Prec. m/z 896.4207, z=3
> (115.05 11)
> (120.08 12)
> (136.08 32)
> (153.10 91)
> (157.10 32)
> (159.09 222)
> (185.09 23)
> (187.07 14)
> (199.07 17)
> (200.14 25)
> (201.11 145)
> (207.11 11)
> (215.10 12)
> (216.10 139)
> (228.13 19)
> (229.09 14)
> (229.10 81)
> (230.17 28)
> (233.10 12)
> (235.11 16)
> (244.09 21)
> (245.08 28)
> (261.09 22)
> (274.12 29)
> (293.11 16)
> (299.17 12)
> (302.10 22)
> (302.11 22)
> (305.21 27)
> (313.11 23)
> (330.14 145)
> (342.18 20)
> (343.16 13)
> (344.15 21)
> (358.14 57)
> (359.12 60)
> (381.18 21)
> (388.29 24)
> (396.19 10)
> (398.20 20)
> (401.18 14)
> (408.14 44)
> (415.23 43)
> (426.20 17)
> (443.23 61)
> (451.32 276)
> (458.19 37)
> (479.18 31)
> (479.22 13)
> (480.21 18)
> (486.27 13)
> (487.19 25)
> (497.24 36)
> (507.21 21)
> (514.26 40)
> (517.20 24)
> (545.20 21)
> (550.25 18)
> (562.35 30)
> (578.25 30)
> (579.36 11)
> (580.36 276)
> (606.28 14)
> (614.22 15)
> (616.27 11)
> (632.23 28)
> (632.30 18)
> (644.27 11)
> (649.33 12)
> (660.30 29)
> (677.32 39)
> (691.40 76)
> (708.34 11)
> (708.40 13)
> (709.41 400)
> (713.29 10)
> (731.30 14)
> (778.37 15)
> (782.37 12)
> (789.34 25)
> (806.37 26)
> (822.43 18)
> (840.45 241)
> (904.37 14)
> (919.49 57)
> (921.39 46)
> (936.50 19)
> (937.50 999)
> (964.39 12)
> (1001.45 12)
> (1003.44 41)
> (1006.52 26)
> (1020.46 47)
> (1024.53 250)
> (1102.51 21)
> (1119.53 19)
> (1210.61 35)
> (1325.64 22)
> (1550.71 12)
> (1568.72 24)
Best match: TNNIAYEDVVGGEDWSPMEEK(+304.21), probability 98%
Precursor error: +0.4 ppm
Explained intensity: 89%
Observed mass: 2686.240 Da
What each peak is:
y1: 451.32
y2: 580.36
y3: 709.41
y4: 840.45
y5: 937.50
y6: 1024.53
y7: 1210.61
y8: 1325.64
y11: 1568.72
b2: 216.10
b3: 330.14
b4: 443.23
b5: 514.26
b6: 677.32
b7: 806.37
b8: 921.39
b9: 1020.46
b10: 1119.53
y2-H2O: 562.35
y3-H2O: 691.40
y4-H2O: 822.43
y5-H2O: 919.49
y6-H2O: 1006.52
y11-H2O: 1550.71
b2-NH3: 199.07
b3-NH3: 313.11
b4-NH3: 426.20
b5-NH3: 497.24
b6-NH3: 660.30
b7-NH3: 789.34
b8-NH3: 904.37
b9-NH3: 1003.44
b10-NH3: 1102.51
a4: 415.23
a5: 486.27
a6: 649.33
a7: 778.37
int(GG): 115.05
int(VG): 157.10
int(SP): 185.09
int(GE): 187.07
int(NI-CO): 200.14
int(PM-CO): 201.11
int(AY-CO): 207.11
int(DV): 215.10
int(NI): 228.13
int(NN): 229.09
int(PM): 229.10
int(ME-CO): 233.10
int(AY): 235.11
int(GGE): 244.09
int(ED): 245.08
int(ME): 261.09
int(WS): 274.12
int(YE): 293.11
int(NIA): 299.17
int(GED): 302.10
int(DW): 302.11
int(NNI): 342.18
int(VGGE): 343.16
int(EDV): 344.15
int(PME): 358.14
int(GGED): 359.12
int(YED): 408.14
int(AYED): 479.18
int(PMEE): 487.19
int(YEDV): 507.21
immonium Y: 136.08
immonium W: 159.09
whole tag: 305.21

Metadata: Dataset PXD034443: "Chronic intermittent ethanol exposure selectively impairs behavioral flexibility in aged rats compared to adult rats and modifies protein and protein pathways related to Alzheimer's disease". The sample analysed here came from Rattus norvegicus. The sample: material: hippocampus; time: young adult (8 weeks old at start); tmt mix: ethanol gavage and water gavage rats; fraction: 1. The protein sample was treated with trypsin for digestion. Instrument: Q Exactive HF.